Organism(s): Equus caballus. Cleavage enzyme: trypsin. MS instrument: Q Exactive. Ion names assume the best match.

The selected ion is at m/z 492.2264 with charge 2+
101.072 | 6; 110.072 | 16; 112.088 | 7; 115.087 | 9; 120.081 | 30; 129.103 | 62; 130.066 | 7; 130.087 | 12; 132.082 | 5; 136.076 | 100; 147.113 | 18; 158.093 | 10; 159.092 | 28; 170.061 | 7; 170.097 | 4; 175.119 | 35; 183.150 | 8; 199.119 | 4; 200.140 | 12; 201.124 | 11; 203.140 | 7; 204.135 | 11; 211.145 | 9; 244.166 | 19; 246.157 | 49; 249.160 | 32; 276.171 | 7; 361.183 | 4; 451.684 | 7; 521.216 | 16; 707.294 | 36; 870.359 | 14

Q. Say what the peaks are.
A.
175.119: y1
246.157: y2
361.183: y3
521.216: y4
707.294: y5
870.359: y6
158.093: y1-NH3
249.160: a2
112.088: immonium R-NH3
136.076: immonium Y
159.092: immonium W

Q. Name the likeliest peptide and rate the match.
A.
- IYWC[Carbamidomethyl]DAR: confident

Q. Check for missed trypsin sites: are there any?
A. No, none.